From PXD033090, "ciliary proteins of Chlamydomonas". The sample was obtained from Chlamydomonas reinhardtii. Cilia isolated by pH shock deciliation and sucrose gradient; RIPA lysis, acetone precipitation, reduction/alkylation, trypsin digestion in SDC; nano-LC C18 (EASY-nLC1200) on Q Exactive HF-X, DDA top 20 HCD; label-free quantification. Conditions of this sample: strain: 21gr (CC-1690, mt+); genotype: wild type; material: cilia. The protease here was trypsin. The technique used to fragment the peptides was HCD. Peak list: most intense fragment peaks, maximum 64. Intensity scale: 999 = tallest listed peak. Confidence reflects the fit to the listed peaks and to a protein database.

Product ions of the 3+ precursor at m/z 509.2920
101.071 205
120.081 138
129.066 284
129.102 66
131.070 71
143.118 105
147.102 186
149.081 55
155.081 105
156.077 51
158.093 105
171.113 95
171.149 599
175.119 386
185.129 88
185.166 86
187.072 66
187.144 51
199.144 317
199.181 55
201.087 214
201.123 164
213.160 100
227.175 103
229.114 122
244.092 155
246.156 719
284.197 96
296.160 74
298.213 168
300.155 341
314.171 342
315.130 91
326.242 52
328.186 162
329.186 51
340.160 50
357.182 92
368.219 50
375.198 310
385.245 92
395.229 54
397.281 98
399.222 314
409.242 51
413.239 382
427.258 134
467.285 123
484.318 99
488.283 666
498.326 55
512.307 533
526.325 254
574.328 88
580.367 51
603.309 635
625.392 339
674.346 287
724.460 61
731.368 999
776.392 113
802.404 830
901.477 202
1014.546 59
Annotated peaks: internal AG-CO = 101.071, internal AG = 129.066, internal VA-CO = 143.118, y1-NH3 = 158.093, internal VA = 171.113, a2 = 171.149, y1 = 175.119, internal AL = 185.129, internal LV-CO = 185.166, internal AD = 187.072, b2 = 199.144, internal LL-CO = 199.181, internal EA = 201.087, internal LV = 213.160, internal LL = 227.175, internal GAD = 244.092, y2 = 246.156, internal LVA = 284.197, internal EAL-H2O = 296.160, internal ALL = 298.213, internal VEA = 300.155, internal EAL = 314.171, internal AGAD = 315.130, internal LLV = 326.242, b3 = 328.186, y3 = 375.198, internal ALLV = 397.281, b4 = 399.222, internal VEAL = 413.239, internal EALL = 427.258, y4 = 488.283, b5 = 512.307, y5 = 603.309, b6 = 625.392, y6 = 674.346, b7 = 724.460, y7 = 731.368, y8 = 802.404, y9 = 901.477
Call: VVEALLVAGADLEAR (99%)
PTMs: none
Chemical formula: C67H116N18O22
Theoretical neutral mass: 1524.8512 Da
Error: +2.0 ppm
Intensity explained: 83%
Backbone bonds with an ion: 13 of 14
Protein match: Uncharacterized protein (CHLRE_17g735350v5, A0A2K3CRC2)
Residues: 231-245
Organism: Chlamydomonas reinhardtii
Precursor neutral mass: 1524.854 Da
Order not fixed by the main ion series: none